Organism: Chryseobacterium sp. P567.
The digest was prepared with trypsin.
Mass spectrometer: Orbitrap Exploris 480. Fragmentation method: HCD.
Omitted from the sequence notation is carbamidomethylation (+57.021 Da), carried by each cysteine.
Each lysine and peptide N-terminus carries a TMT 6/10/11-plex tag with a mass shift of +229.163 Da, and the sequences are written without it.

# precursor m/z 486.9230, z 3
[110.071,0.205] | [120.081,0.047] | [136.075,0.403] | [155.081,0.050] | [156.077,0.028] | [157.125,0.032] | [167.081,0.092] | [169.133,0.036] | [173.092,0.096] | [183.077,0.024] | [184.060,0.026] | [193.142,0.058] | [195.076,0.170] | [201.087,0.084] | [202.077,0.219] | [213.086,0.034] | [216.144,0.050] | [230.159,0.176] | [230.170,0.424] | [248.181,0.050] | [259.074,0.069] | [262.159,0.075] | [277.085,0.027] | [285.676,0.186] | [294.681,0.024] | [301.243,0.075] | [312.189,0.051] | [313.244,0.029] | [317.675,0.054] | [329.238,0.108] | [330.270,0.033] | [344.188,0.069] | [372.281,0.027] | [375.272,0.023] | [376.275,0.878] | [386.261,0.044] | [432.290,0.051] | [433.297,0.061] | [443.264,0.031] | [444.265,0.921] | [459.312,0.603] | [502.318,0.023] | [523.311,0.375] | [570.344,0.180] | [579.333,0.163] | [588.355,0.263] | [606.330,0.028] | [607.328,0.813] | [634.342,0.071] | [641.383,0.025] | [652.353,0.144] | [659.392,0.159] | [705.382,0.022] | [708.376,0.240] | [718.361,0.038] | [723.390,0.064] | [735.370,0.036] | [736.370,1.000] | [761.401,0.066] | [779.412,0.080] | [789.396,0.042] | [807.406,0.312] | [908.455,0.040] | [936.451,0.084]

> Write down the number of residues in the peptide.
8 amino acid residues.

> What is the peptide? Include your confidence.
VDYEAEM(ox)K
Confidence: 99%

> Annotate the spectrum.
m/z 376.275: y1
m/z 523.311: y2
m/z 262.159: y2++
m/z 652.353: y3
m/z 723.390: y4
m/z 329.238: b1
m/z 444.265: b2
m/z 607.328: b3
m/z 736.370: b4
m/z 807.406: b5
m/z 936.451: b6
m/z 459.312: y2-CH4SO
m/z 230.159: y2-CH4SO++
m/z 588.355: y3-CH4SO
m/z 634.342: y3-H2O
m/z 317.675: y3-H2O++
m/z 659.392: y4-CH4SO
m/z 705.382: y4-H2O
m/z 718.361: b4-H2O
m/z 789.396: b5-H2O
m/z 301.243: a1
m/z 579.333: a3
m/z 708.376: a4
m/z 779.412: a5
m/z 908.455: a6
m/z 173.092: internal EA-CO
m/z 183.077: internal EA-H2O
m/z 201.087: internal EA
m/z 259.074: internal EM(ox)-H2O
m/z 277.085: internal EM(ox)
m/z 136.075: immonium Y
m/z 230.170: intact tag

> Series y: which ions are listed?
y1, y2, y3 and y4.

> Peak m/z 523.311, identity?
Assignment for m/z 523.311: y2, i.e. the last 2 residues (MK), charge 1+.

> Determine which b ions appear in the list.
b1, b2, b3, b4, b5 and b6.